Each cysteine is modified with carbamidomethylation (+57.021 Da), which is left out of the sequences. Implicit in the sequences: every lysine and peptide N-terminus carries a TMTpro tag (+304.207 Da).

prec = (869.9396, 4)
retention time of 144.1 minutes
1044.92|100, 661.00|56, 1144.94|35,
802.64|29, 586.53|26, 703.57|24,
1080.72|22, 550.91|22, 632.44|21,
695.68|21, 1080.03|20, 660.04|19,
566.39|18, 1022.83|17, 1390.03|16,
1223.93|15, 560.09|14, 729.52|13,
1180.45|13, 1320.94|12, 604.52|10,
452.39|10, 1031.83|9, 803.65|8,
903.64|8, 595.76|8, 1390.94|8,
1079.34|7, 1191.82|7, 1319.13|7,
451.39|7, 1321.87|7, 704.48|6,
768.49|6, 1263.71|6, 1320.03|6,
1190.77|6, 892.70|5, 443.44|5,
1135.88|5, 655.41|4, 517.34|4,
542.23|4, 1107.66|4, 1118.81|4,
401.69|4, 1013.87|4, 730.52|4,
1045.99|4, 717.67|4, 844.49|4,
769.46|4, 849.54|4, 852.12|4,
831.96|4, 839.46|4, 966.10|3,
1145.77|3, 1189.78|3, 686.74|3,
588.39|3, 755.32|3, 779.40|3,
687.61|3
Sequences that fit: {"DLAVVTQSAEAPAEEDLLGPNCYYDK": "secure, 99%"}
PTMs: only the fixed ones
Elemental formula: C140[13C]14H240N32[15N]4O52S
Theoretical neutral mass: 3475.7314 Da
Precursor error: -0.6 ppm
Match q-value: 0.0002
Source protein: Protein LSM14 homolog B (LSM14B, Q9BX40)
Taxon: Homo sapiens
What each peak is: 451.39 [y1]; 452.39 [b6++]; 560.09 [b8++]; 566.39 [y2]; 604.52 [b3]; 632.44 [y7++]; 660.04 [b10++]; 661.00 [y8++]; 695.68 [b11++]; 703.57 [b4]; 704.48 [b4 isotope]; 717.67 [y9++]; 729.52 [y3]; 730.52 [y3 isotope]; 802.64 [b5]; 803.65 [b5 isotope]; 892.70 [y4]; 903.64 [b6]; 966.10 [b16++]; 1022.83 [b17++]; 1031.83 [b7]; 1044.92 [y15++]; 1079.34 [b18++]; 1080.03 [y16++]; 1107.66 [b19++]; 1118.81 [b8]; 1144.94 [y17++]; 1180.45 [y18++]; 1189.78 [b9]; 1223.93 [y19++]; 1263.71 [y7]; 1320.94 [y8]; 1321.87 [y8 isotope]; 1390.03 [b11]; 1390.94 [b11 isotope]

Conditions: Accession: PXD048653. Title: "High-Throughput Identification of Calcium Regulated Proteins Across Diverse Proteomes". Species of origin: Homo sapiens. The sample: strain: HEK293T; material: cell lysate, soluble fraction after heating; treatment: thermal gradient 42-62 °C (PISA). Peptides were produced with trypsin as the protease. Fragment spectra were generated by CID and measured on Orbitrap Eclipse. Fragment masses are of low resolution, good to about 0.5 m/z.